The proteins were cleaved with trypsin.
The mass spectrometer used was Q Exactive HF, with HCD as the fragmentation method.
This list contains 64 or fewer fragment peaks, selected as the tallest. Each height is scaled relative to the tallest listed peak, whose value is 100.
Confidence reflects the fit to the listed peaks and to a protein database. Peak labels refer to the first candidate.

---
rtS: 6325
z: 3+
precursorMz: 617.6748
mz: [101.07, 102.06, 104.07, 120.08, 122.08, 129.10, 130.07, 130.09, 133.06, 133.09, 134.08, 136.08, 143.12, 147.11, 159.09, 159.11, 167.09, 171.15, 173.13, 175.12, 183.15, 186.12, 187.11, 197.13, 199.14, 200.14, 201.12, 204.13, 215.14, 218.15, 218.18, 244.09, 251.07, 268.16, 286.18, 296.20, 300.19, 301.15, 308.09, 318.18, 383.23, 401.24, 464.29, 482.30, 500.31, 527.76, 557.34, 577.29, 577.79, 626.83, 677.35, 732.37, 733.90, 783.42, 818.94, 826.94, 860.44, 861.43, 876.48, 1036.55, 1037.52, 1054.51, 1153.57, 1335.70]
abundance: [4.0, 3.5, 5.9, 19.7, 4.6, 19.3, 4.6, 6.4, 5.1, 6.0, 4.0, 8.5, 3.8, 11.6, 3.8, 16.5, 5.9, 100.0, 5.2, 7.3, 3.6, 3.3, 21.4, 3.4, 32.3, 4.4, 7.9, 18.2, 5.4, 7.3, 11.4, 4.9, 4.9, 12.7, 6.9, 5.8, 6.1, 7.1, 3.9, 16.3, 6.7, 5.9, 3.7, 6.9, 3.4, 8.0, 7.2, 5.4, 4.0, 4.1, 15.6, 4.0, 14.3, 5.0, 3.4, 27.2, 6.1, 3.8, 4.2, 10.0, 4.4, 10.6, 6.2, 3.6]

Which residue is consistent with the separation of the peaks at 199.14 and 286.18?
The gap equals 87.04 and corresponds to serine (S), which has a residue mass of 87.03.

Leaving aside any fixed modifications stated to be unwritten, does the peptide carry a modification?
Yes, the peptide bears carbamidomethylation on H9.

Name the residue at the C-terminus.
Residue: lysine (K).

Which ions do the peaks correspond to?
147.11 -> y1; 204.13 -> y2; 318.18 -> y3; 732.37 -> y6; 860.44 -> y7; 1054.51 -> y8; 527.76 -> y8^2; 1153.57 -> y9; 577.29 -> y9^2; 626.83 -> y10^2; 677.35 -> y11^2; 733.90 -> y12^2; 783.42 -> y13^2; 826.94 -> y14^2; 876.48 -> y15^2; 199.14 -> b2; 286.18 -> b3; 129.10 -> y1-18; 130.09 -> y1-17; 186.12 -> y2-18; 187.11 -> y2-17; 301.15 -> y3-17; 1335.70 -> y11-18; 268.16 -> b3-18; 171.15 -> a2; 173.13 -> internal TV-28; 197.13 -> internal LT-18; 201.12 -> internal TV; 215.14 -> internal LT; 244.09 -> internal QD; 300.19 -> internal SVL; 401.24 -> internal SVLT; 101.07 -> immonium Q; 159.09 -> immonium W

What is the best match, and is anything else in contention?
1. VVSVLTVVH(+57.02)QDWLNGK - good